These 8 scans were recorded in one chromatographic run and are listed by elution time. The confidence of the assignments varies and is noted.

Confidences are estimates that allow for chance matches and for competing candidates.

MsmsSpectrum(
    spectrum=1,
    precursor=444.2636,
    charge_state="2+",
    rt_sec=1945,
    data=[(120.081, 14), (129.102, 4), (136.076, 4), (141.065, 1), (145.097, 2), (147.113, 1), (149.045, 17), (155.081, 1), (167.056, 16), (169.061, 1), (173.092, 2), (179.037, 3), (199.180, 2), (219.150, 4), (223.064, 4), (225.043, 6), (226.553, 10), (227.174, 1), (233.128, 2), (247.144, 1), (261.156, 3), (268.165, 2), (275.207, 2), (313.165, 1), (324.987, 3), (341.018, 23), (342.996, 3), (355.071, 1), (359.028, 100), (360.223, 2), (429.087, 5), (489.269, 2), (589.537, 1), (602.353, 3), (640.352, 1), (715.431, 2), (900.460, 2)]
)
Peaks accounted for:
y1-18	129.102
a2	145.097
y1	147.113
b2-18	155.081
b2	173.092
y2	261.156
b3-18	268.165
y3	360.223
y4	489.269
y5	602.353
y6	715.431
Assignment: ATLIEVNK
P(correct): 90%
Mods: none | Calculated mass: 886.5124 Da | Bond coverage: 6 of 7 | Observed mass: 886.513 Da

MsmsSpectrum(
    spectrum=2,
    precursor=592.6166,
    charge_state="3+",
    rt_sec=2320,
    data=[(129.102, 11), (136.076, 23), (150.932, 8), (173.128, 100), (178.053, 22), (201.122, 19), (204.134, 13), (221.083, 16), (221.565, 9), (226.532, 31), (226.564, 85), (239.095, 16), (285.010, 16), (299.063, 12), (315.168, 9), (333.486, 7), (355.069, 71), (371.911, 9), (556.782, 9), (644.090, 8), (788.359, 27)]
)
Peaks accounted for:
y1-18	129.102
imm Y	136.076
a2	173.128
b2	201.122
y2	204.134
b4	315.168
y9^2+	556.782
y14^2+	788.359
Assignment: SLGGYGEGREFYQQGK
P(correct): 90%
Mods: none | Calculated mass: 1774.8275 Da | Bond coverage: 4 of 15 | Observed mass: 1774.828 Da

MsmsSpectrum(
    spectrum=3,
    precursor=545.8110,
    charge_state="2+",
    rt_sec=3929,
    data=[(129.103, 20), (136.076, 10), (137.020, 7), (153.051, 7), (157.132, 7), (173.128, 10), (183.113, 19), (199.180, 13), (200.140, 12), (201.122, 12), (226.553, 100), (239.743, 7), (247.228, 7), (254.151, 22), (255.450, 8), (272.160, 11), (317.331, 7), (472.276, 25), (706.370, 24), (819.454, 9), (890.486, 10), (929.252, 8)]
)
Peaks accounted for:
y1-18	129.103
a2	173.128
b2-18	183.113
b2	201.122
b3-18	254.151
b3	272.160
b5	472.276
y6	706.370
y7	819.454
y8	890.486
Assignment: LSAISFPEVK
P(correct): 90%
Mods: none | Calculated mass: 1089.6070 Da | Bond coverage: 4 of 9 | Observed mass: 1089.607 Da

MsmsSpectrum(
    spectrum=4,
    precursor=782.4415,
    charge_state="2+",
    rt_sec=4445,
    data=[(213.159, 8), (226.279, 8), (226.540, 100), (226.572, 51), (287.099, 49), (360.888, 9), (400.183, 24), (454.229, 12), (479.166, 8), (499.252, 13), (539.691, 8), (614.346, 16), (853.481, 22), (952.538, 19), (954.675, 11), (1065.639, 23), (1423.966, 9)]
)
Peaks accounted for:
int LV	213.159
b3	287.099
b4	400.183
b5	499.252
y6	614.346
y9	853.481
y10	952.538
y11	1065.639
Assignment: DGNLVIVAPAPEIAGK
P(correct): 90%
Mods: none | Calculated mass: 1562.8668 Da | Bond coverage: 6 of 15 | Observed mass: 1562.868 Da

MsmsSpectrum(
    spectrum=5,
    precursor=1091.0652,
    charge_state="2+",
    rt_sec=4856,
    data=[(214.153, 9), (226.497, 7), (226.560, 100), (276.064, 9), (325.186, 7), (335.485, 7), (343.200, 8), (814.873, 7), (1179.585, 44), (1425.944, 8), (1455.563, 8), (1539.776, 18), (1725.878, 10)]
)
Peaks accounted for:
a2	214.153
b3-18	325.186
b3	343.200
y10	1179.585
y14	1539.776
y16	1725.878
Assignment: QLTISVSSSVPVGTYNMEIR
P(correct): 60%
Observed mass: 2180.116 Da

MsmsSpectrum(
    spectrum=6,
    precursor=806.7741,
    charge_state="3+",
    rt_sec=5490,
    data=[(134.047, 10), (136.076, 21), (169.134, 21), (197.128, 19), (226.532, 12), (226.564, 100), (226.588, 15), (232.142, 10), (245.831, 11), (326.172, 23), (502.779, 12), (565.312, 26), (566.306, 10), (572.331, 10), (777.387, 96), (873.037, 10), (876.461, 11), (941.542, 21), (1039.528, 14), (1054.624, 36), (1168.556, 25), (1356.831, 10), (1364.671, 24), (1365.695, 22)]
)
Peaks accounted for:
imm Y	136.076
int PV-28	169.134
int PV	197.128
int PVE	326.172
y4	565.312
y6	777.387
y7	876.461
b9	941.542
y8	1039.528
b10	1054.624
y9	1168.556
y11	1364.671
Assignment: KEIVGLGPFIPVEYVPDQYVR
P(correct): 90%
Mods: none | Calculated mass: 2417.2995 Da | Bond coverage: 7 of 20 | Observed mass: 2417.300 Da

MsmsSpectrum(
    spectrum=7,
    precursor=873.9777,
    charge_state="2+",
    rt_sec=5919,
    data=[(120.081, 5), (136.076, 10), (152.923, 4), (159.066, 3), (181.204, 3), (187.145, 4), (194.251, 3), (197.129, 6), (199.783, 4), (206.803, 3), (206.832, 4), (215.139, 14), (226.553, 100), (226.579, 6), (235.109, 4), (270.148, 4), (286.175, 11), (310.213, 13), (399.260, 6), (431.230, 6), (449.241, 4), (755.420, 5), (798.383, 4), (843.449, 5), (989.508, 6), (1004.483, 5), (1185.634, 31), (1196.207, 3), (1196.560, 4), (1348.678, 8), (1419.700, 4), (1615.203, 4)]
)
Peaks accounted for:
imm F	120.081
imm Y	136.076
a2	187.145
b2-18	197.129
b2	215.139
int TIA	286.175
b3-18	310.213
b4	399.260
int AYPV	431.230
int TIAY	449.241
y7	755.420
y9	989.508
y11	1185.634
y12	1348.678
Assignment: LTIAYPVFSGFYAGIK
P(correct): 90%
Mods: none | Calculated mass: 1745.9392 Da | Bond coverage: 5 of 15 | Observed mass: 1745.941 Da

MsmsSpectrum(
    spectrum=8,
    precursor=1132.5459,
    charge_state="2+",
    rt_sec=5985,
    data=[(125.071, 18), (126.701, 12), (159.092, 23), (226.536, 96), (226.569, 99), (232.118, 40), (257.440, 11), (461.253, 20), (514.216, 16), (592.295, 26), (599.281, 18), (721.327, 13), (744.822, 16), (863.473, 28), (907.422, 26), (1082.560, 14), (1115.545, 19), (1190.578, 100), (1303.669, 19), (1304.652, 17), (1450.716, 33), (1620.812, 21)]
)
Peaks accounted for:
imm W	159.092
y3	461.253
y4	592.295
y5	721.327
y6	907.422
y9	1190.578
y10	1303.669
y11	1450.716
y13	1620.812
Assignment: GDVDWAGLFIPSVWEMWQK
P(correct): 90%
Mods: none | Calculated mass: 2263.0772 Da | Bond coverage: 8 of 18 | Observed mass: 2263.077 Da

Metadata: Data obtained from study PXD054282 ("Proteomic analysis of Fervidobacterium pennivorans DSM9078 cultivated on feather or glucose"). The material is from Fervidobacterium pennivorans DSM 9078. Conditions of this sample: strain: DSM 9078; genome: CP003260. Peptides were generated by digestion with trypsin. Source instrument: Orbitrap Exploris 480.